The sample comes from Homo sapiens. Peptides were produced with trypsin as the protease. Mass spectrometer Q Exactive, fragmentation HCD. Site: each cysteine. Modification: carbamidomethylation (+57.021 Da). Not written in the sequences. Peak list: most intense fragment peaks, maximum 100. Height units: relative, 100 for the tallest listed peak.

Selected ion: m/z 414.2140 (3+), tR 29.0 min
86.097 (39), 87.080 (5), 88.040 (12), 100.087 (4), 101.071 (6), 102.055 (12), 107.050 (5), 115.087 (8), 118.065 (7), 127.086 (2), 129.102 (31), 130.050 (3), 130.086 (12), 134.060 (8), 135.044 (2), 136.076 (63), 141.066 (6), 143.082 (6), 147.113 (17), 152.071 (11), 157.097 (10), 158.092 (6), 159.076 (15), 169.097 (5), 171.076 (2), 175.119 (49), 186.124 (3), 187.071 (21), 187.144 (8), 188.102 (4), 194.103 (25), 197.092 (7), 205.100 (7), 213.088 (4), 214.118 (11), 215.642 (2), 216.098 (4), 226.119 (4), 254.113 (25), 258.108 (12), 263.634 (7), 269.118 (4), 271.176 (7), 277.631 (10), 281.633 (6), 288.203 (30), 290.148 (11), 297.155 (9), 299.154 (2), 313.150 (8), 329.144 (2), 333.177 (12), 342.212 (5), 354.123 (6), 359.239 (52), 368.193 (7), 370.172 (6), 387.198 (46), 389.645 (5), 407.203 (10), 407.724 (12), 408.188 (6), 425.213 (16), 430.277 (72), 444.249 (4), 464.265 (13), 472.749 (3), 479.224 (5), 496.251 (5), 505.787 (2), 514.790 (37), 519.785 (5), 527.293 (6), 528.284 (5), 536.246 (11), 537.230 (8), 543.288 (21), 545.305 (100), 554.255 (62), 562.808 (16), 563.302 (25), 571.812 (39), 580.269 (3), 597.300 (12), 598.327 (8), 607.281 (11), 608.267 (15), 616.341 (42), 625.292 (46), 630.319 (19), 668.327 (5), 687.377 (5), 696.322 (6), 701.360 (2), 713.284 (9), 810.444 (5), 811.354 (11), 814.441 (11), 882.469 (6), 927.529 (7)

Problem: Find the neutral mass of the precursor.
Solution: 1239.620 Da. Working: subtract the proton mass 1.00728 from the m/z, then multiply by 3.

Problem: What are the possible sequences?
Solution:
  (-17.03)-QGKQEAADAALR | secure

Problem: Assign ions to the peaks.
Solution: 86.097 L/I immonium, 88.040 D immonium, 101.071 Q immonium, 102.055 E immonium, 115.087 internal-AA-CO, 141.066 a2, 143.082 internal-AA, 158.092 y1-NH3, 159.076 internal-AD-CO, 175.119 y1, 186.124 internal-GK, 187.071 internal-AD, 215.642 y4++, 258.108 internal-QE, 269.118 b5-NH3++, 271.176 y2-NH3, 277.631 b5++, 288.203 y2, 297.155 b3, 313.150 b6++, 329.144 internal-QEA, 342.212 y3-NH3, 359.239 y3, 407.203 b4-H2O, 408.188 b4-NH3, 425.213 b4, 430.277 y4, 527.293 y5-H2O, 536.246 b5-H2O, 537.230 b5-NH3, 545.305 y5, 554.255 b5, 597.300 a6, 598.327 y6-H2O, 607.281 b6-H2O, 608.267 b6-NH3, 616.341 y6, 625.292 b6, 687.377 y7, 811.354 b8
Likely interfering peptide: VNTLIRPDGEK/3 at m/z 414.57, with 147.113 y1, 214.118 b2, 333.177 y3, 701.360 y6, 814.441 y7, 927.529 y8